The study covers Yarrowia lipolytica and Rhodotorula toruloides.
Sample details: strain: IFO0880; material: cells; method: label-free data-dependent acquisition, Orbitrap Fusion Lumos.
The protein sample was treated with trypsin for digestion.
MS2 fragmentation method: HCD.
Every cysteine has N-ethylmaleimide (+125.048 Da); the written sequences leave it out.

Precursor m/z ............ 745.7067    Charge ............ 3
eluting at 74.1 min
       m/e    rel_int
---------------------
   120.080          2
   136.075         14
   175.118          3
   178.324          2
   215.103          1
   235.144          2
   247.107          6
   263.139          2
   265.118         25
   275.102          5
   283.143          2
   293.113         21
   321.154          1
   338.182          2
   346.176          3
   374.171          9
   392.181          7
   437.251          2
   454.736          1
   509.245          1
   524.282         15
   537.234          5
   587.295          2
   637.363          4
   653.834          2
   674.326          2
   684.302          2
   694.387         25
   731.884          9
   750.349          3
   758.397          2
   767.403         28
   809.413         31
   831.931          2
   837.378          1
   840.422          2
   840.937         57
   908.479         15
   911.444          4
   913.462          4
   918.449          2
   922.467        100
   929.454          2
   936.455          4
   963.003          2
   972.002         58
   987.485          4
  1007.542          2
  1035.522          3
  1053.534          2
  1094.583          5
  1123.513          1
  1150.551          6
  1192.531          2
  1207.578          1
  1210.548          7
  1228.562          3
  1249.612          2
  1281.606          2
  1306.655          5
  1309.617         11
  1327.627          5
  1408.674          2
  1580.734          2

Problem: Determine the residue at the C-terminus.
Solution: Residue: arginine (R).

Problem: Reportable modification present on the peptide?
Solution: No modifications to list.

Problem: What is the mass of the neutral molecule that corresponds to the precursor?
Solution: It comes to 2234.098 Da, via (m/z − 1.00728) × 3.

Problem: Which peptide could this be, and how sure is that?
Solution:
#1 EYVYFARPDSVVDGISVYR, 99%

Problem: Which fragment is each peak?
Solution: 120.080 is imm F | 136.075 is imm Y | 175.118 is y1 | 215.103 is internal VD | 235.144 is internal YV-28 | 263.139 is internal YV | 265.118 is a2 | 275.102 is b2-18 | 293.113 is b2 | 321.154 is y2-17 | 338.182 is y2 | 374.171 is b3-18 | 392.181 is b3 | 437.251 is y3 | 524.282 is y4 | 537.234 is b4-18 | 637.363 is y5 | 653.834 is y12^2+ | 684.302 is b5-18 | 694.387 is y6 | 731.884 is y13^2+ | 758.397 is y14-18^2+ | 767.403 is y14^2+ | 809.413 is y7 | 831.931 is y15-18^2+ | 840.937 is y15^2+ | 908.479 is y8 | 911.444 is b7-18 | 913.462 is y16-18^2+ | 922.467 is y16^2+ | 929.454 is b7 | 963.003 is y17-18^2+ | 972.002 is y17^2+ | 1007.542 is y9 | 1053.534 is y18^2+ | 1094.583 is y10 | 1123.513 is b9-18 | 1210.548 is b10-18 | 1228.562 is b10 | 1306.655 is y12 | 1309.617 is b11-18 | 1327.627 is b11 | 1408.674 is b12-18 | 1580.734 is b14-18

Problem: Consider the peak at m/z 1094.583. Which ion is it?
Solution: m/z 1094.583 is y10: the last 10 residues (SVVDGISVYR), charge 1+.

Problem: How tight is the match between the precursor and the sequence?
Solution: A theoretical m/z of 745.7075 puts the error at -1.1 ppm.

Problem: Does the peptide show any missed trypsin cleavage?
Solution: Count: 0.